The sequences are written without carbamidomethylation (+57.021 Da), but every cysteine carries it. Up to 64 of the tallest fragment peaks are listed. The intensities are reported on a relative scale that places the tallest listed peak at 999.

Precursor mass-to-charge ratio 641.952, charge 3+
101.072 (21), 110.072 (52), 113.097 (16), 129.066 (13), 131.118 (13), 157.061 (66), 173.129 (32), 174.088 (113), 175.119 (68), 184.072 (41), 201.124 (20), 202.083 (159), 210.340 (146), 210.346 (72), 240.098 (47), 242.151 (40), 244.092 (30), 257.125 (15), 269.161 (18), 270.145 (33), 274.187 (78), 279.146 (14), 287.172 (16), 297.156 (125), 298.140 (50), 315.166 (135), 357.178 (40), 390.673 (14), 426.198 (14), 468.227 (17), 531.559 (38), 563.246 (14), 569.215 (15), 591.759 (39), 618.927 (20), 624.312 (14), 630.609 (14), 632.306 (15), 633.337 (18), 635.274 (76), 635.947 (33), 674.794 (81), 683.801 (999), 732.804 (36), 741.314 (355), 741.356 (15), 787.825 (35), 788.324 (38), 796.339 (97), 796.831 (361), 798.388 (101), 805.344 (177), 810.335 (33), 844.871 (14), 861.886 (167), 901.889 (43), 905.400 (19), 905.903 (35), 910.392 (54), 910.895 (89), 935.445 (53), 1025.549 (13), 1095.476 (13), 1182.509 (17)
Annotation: 683.801 y12++, 796.831 y14-NH3++, 741.314 y13++, 805.344 y14++, 861.886 y15++, 202.083 b2, 315.166 b3, 297.156 b3-H2O, 174.088 a2, 798.388 y7, 796.339 y14-H2O++, 674.794 y12-H2O++, 274.187 y2, 635.274 y11++, 175.119 y1, 935.445 y8, 110.072 imm H, 298.140 b3-NH3, 184.072 b2-H2O, 357.178 int. LQD, 242.151 int. LQ, 591.759 y10++, 732.804 y13-NH3++, 905.903 y16++ iso1, 635.947 p-H2O+++, 173.129 int. SL-CO, 244.092 int. QD, 101.072 imm Q, 201.124 int. SL, 905.400 y16++, 1182.509 y10, 468.227 y8++, 287.172 a3, 569.215 int. PSSCH, 426.198 b4-NH3, 1095.476 y9
Best match: NSLQDPSSCHGSNHEVR (almost certain, 99%)
PTMs: only the fixed ones; Calculated mass: 1922.8289 Da; Precursor neutral mass: 1922.834 Da

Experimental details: Derived from Homo sapiens. Protease: trypsin. The experiment used HCD for fragmentation.